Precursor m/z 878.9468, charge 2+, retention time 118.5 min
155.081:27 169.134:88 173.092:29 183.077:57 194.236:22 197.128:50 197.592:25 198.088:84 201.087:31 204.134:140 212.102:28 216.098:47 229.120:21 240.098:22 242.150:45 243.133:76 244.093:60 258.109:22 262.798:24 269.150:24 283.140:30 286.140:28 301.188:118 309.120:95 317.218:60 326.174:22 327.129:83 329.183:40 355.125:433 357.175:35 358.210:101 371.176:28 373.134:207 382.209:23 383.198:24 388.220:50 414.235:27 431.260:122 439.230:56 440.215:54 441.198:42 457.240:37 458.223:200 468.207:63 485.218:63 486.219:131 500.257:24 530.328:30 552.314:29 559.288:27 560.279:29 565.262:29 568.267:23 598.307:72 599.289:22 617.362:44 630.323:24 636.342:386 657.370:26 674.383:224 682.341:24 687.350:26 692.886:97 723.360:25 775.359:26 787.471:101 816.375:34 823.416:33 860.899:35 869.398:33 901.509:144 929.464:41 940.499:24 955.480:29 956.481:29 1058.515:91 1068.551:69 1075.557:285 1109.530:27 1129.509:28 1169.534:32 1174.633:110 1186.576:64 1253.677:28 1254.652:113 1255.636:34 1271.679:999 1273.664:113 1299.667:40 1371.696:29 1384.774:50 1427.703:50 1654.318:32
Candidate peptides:
  EAGDLPVC(pam)NLGSVNLGK: fairly confident, 90%
Mass error: -2.0 ppm
Share of listed intensity explained: 67%
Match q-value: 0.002
Protein match: Ribonucleoside-diphosphate reductase subunit alpha (nrdA, O66503)
Neutral mass: 1755.879 Da
Peak annotations: {"204.134": "y2 +GK", "317.218": "y3 +L", "431.260": "y4 +N", "530.328": "y5 +V", "617.362": "y6 +S", "674.383": "y7 +G", "787.471": "y8 +L", "901.509": "y9 +N", "1075.557": "y10 +C(pam)", "1174.633": "y11 +V", "1271.679": "y12 +P", "636.342": "y12++", "1384.774": "y13 +L", "692.886": "y13++", "201.087": "b2 +EA", "258.109": "b3 +G", "373.134": "b4 +D", "486.219": "b5 +L", "682.341": "b7 +PV", "414.235": "y4-NH3", "1253.677": "y12-H2O", "1254.652": "y12-NH3", "183.077": "b2-H2O", "240.098": "b3-H2O", "355.125": "b4-H2O", "468.207": "b5-H2O", "565.262": "b6-H2O", "173.092": "a2", "458.223": "a5", "169.134": "internal-PV-CO", "197.128": "internal-PV", "229.120": "internal-DL", "244.093": "internal-AGD", "286.140": "internal-GDL", "357.175": "internal-AGDL", "371.176": "internal-PVC(pam)", "485.218": "internal-PVC(pam)N", "598.307": "internal-PVC(pam)NL"}

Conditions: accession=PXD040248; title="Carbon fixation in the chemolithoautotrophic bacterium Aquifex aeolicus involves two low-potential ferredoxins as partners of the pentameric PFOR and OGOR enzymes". Sample species: Aquifex aeolicus. Recorded for this sample: strain: VF5; material: cells; medium: SME mineral medium with H2/CO2 and thiosulfate; time: late exponential phase; extract: soluble fraction. Proteins were subjected to digestion with trypsin. Fragmentation by HCD; spectra measured on Q Exactive.